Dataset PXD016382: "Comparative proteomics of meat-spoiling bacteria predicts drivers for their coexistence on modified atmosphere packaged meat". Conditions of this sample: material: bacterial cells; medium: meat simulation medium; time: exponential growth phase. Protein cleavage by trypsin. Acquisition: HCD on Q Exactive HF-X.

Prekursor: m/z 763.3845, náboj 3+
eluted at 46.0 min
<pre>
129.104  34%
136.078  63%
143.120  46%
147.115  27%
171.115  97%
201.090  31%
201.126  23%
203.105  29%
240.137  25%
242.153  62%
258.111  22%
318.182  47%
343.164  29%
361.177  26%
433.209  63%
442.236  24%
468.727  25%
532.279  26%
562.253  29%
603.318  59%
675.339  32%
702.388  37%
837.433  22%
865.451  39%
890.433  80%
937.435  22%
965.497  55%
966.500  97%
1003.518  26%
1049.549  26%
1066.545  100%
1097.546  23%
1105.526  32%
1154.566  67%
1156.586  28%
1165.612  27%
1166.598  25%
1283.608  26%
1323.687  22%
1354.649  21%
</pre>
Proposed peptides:
1. QTAMQGHISPAYLSQIEN(deam)GNK: 90%
Mods: deamidation on N18 | Theoretical neutral mass: 2287.0903 Da | Mass error: +18.1 ppm | Explained intensity: 30% | Taxon: Leuconostoc gasicomitatum | Observed mass: 2287.132 Da | Order not shown by the fragments: Q1-Y12, S14-Q15, G19-N20
Matched peaks: 129.104 [y1-H2O], 136.078 [imm Y], 147.115 [y1], 318.182 [y3], 433.209 [y4], 468.727 [b9-H2O++], 562.253 [y5], 675.339 [y6], 890.433 [y8], 937.435 [b9-NH3], 1003.518 [y9], 1105.526 [b11-NH3]